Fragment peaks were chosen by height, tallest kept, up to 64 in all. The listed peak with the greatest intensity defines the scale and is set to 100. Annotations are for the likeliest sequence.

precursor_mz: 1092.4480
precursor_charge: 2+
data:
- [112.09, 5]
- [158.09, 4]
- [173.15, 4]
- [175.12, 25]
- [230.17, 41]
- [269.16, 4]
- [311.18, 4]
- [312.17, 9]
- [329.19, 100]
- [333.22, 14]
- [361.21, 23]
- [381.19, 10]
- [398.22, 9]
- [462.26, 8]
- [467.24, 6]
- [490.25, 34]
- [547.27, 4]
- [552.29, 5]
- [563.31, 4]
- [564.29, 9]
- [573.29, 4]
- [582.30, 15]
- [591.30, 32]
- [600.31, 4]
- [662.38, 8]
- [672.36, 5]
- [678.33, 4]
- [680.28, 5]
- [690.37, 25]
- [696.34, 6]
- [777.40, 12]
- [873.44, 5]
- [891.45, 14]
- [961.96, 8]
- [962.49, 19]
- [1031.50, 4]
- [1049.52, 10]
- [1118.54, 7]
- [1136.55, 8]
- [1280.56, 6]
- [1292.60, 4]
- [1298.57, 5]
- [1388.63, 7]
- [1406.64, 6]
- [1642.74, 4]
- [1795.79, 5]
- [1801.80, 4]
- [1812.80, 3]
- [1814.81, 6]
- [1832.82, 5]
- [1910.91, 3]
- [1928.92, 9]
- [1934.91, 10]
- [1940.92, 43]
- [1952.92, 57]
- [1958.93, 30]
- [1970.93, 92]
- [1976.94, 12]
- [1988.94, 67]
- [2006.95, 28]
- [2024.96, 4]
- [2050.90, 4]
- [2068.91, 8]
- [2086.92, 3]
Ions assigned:
- 112.09: imm(R-NH3)
- 158.09: y1-NH3
- 175.12: y1
- 230.17: cleaved tag
- 311.18: y3-H2O
- 312.17: y3-NH3
- 329.19: y3
- 333.22: a1
- 361.21: b1
- 398.22: y4-H3PO4
- 462.26: a2
- 490.25: b2
- 563.31: a3
- 573.29: b3-H2O
- 582.30: y6-H3PO4
- 591.30: b3
- 662.38: a4
- 672.36: b4-H2O
- 680.28: y6
- 690.37: b4
- 696.34: y7-H3PO4
- 777.40: b5
- 873.44: b6-H2O
- 891.45: b6
- 962.49: b7
- 1031.50: b8-H2O
- 1049.52: b8
- 1118.54: b9-H2O
- 1136.55: b9
- 1292.60: b11-H3PO4
- 1406.64: b12-H3PO4
Peptide candidates: {"(+229.16)-METVSNASSSS(+79.97)NPSS(+79.97)PGR": "75%", "(+229.16)-METVSNASSS(+79.97)SNPSS(+79.97)PGR": "20%"}
From protein: Sister chromatid cohesion protein PDS5 homolog B (PDS5B, Q9NTI5) | Location: 1152-1169 | Protein's organism: Homo sapiens | Neutral mass: 2182.881 Da

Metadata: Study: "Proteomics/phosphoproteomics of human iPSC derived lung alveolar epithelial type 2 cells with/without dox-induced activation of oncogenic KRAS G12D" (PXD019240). Sample organism: Homo sapiens. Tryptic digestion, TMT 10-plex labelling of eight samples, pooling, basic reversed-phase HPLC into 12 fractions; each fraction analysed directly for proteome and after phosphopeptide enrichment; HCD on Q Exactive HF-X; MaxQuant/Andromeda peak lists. Protease for the digest: trypsin. Data were collected on Q Exactive HF-X. Multiply charged fragments may be listed at their singly charged m/z, since the data were charge-deconvoluted.